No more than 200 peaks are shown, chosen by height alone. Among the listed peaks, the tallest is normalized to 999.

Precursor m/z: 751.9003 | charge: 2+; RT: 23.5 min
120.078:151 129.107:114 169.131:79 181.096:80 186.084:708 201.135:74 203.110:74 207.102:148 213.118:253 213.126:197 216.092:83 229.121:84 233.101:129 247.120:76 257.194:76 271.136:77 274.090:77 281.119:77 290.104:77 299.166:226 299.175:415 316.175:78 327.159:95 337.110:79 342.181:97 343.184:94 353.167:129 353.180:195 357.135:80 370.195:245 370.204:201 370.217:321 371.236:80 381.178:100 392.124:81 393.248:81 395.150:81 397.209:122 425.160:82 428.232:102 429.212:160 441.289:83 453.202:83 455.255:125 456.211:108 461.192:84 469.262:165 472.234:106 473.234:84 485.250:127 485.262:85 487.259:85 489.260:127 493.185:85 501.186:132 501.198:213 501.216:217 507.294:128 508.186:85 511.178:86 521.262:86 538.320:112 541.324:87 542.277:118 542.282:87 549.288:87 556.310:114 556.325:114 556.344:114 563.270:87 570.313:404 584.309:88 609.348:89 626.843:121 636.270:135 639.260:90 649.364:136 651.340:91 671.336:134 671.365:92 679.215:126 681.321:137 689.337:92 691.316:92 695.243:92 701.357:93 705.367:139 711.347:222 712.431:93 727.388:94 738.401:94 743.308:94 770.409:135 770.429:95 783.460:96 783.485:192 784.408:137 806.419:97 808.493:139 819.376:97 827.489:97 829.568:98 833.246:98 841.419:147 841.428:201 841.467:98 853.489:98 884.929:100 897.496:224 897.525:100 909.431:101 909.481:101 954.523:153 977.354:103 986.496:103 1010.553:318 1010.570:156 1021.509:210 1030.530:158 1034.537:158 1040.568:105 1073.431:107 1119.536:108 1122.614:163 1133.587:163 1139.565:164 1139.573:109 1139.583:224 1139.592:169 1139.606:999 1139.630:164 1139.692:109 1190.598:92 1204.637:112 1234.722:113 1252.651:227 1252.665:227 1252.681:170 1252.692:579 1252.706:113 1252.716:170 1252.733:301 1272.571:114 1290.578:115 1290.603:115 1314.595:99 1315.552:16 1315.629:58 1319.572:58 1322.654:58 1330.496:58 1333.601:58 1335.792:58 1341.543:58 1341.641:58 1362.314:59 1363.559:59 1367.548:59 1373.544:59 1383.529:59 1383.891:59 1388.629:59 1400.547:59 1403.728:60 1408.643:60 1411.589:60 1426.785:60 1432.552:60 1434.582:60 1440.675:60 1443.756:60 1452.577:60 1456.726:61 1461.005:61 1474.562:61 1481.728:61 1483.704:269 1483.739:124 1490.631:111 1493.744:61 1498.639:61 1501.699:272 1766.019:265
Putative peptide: ANIAVDKANLEIMT [secure, 99%]
Mods: none
Molecular formula: C64H111N17O22S
Theoretical neutral mass: 1501.7810 Da
Mass error: +3.3 ppm
Explained intensity: 24%
Bond coverage: 10 of 13
Protein match: HLA class II histocompatibility antigen, DR alpha chain (HLA-DRA, P01903)
Protein positions: 86-99
Residues the ladder does not order: A1-N2, K7-A8, M13-T14
Peaks accounted for: 1034.537 is y9, 1133.587 is y10, 1204.637 is y11, 186.084 is b2, 299.175 is b3, 370.204 is b4, 469.262 is b5, 584.309 is b6, 783.460 is b8, 897.496 is b9, 1010.570 is b10, 1139.606 is b11, 570.313 is b11++, 1252.692 is b12, 626.843 is b12++, 233.101 is y2-H2O, 353.180 is b4-NH3, 1122.614 is b11-NH3, 1234.722 is b12-H2O, 441.289 is a5, 556.310 is a6, 429.212 is DKAN internal, 487.259 is LEIM internal

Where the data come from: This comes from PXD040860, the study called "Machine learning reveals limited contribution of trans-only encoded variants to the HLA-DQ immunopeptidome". Material from Homo sapiens was analysed. Sample preparation did not include digestion with a protease. Instrument of acquisition: TripleTOF 5600.